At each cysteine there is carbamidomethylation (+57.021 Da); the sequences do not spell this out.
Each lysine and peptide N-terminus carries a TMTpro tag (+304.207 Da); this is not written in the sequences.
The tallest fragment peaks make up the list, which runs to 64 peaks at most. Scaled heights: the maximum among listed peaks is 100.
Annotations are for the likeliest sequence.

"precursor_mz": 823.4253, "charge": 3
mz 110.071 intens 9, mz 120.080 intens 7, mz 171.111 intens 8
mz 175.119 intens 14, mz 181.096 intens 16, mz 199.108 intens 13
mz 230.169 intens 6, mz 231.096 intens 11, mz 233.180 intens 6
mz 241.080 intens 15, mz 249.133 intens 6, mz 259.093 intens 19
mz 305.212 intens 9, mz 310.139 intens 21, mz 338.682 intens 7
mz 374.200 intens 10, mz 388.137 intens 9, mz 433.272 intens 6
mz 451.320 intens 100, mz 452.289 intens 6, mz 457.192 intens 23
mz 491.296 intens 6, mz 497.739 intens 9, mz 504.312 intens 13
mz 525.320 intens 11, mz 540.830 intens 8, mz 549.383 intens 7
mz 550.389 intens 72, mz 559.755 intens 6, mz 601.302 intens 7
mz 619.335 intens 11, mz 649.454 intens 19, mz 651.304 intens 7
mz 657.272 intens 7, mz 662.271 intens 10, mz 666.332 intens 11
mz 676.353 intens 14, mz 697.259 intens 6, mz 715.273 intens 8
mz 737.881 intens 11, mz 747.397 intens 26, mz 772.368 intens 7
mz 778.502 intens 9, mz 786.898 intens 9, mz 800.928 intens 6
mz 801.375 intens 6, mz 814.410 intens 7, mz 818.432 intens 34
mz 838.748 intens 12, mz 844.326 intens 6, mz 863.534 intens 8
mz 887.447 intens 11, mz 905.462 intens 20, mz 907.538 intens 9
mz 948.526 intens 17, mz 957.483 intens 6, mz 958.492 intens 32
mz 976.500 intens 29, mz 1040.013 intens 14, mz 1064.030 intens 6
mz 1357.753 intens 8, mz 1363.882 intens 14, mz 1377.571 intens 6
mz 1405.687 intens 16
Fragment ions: y1 +K at 451.320, y2 +V at 550.389, y3 +V at 649.454, y4 +E at 778.502, y5 +E at 907.538, b1 +Q at 433.272, b2 +A at 504.312, b3 +D at 619.335, b4 +G at 676.353, b5 +A at 747.397, b6 +A at 818.432, b7 +S at 905.462, b8 +A at 976.500, y10-H2O^2 at 737.881, b7-H2O at 887.447, b8-H2O at 958.492, int(PT-CO) at 171.111, int(PT-H2O) at 181.096, int(PT) at 199.108, int(TE) at 231.096, int(EE-H2O) at 241.080, int(EE) at 259.093, int(EEE) at 388.137, int(PTEE) at 457.192, int(PTEEEE) at 715.273, intact tag at 305.212
Peptide: QADGAASAPTEEEEEVVK
Confidence: confident
PTMs: only the fixed ones
Matched intensity: 62%
Backbone bonds with an ion: 13 of 17
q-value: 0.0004

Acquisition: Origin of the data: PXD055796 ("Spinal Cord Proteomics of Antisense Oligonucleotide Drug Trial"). Taxonomy: Homo sapiens. Experimental condition: run type: fraction series; material: spinal cord tissue; extract: high-pH reversed-phase peptide fraction; fraction: 23. For digestion, trypsin was used. Precursors were fragmented using HCD; instrument: Orbitrap Astral.